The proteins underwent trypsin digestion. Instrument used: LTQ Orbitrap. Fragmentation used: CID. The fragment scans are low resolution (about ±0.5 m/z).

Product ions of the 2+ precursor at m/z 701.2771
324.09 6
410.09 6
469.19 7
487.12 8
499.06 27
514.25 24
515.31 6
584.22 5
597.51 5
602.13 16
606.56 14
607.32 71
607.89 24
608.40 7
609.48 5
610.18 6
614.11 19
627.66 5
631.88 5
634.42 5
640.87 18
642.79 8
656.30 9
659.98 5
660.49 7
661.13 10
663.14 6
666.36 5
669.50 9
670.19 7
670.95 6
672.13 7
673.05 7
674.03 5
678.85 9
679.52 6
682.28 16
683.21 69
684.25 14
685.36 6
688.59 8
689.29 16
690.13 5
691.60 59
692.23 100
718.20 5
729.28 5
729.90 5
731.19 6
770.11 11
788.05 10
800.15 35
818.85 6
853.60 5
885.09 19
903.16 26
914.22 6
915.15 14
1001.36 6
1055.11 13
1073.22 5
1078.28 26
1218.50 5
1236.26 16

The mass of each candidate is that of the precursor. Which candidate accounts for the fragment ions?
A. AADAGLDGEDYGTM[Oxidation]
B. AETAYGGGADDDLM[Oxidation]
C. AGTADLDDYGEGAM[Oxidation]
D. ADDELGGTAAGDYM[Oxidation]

A: AADAGLDGEDYGTM[Oxidation].

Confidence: 0.99
Explained peaks:
m/z 324.09: y(3)
m/z 487.12: y(4)
m/z 499.06: b(6)
m/z 602.13: y(5)
m/z 614.11: b(7)
m/z 692.23: p-H2O++
m/z 731.19: y(6)
m/z 770.11: y(7)-H2O
m/z 788.05: y(7)
m/z 800.15: b(9)
m/z 885.09: y(8)-H2O
m/z 903.16: y(8)
m/z 915.15: b(10)
m/z 1073.22: y(10)
m/z 1078.28: b(11)
m/z 1236.26: b(13)